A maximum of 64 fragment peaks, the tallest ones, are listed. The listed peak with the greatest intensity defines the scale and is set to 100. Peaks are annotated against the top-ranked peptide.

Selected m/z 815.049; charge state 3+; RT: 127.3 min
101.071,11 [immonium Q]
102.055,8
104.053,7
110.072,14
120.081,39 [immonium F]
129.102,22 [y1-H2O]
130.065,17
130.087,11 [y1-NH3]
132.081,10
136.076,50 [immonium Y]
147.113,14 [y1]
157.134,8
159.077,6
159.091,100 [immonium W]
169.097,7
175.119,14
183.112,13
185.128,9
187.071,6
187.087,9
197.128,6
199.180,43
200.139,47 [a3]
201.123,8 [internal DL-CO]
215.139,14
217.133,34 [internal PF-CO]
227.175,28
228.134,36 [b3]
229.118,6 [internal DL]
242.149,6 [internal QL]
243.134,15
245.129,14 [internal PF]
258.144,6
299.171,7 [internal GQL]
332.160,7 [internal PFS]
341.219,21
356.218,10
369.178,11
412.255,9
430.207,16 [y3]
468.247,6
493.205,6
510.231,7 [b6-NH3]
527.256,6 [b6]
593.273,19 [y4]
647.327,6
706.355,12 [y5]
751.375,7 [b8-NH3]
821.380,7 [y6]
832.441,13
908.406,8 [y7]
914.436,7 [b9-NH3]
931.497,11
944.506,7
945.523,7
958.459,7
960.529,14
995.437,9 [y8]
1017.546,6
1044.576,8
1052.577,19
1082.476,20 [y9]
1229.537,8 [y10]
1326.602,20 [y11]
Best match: LGGNGQLQYWPFSSSDLYN[Ammonia-loss]WK (more likely than not, 70%)

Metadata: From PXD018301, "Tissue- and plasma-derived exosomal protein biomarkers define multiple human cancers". Organisms in this study: Homo sapiens and Mus musculus. Conditions of this sample: strain: Pan02 (pancreatic cancer cell line); material: exosomes from cell culture supernatant; extract: sequential ultracentrifugation, tryptic digest. The proteins had been digested by trypsin. Frag. method: HCD.